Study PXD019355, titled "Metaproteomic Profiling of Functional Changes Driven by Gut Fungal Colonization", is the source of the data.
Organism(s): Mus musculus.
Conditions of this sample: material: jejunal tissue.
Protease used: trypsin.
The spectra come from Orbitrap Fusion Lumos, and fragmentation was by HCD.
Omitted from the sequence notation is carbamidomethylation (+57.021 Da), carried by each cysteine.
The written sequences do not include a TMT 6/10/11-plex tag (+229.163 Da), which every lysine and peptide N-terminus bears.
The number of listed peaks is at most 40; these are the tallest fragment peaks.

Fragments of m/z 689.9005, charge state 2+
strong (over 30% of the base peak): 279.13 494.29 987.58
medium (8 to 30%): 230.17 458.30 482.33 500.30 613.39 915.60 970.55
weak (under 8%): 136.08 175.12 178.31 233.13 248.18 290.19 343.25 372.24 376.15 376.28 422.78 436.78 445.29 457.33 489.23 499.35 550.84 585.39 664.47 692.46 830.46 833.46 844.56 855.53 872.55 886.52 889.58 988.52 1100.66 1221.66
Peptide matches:
#1 LRPLYDIPY: firm
PTMs: only the fixed ones
Formula: C64[13C]4H104N13[15N]O16
Theoretical neutral mass: 1377.7859 Da
Error: +0.4 ppm
Matched intensity: 72%
Protein: Staphylococcal nuclease domain-containing protein 1 (Snd1, Q78PY7)
Residues: 390-398
Organism: Mus musculus
Peak identities: {"Y immonium": 136.08, "whole tag": 230.17, "y2": 279.13, "b1": 343.25, "b5(2+)": 436.78, "b2-NH3": 482.33, "y4-H2O": 489.23, "b6(2+)": 494.29, "b2": 499.35, "b7(2+)": 550.84, "b4-NH3": 692.46, "a5": 844.56, "b5-NH3": 855.53, "b5": 872.55, "b6-NH3": 970.55, "b6": 987.58, "b7": 1100.66}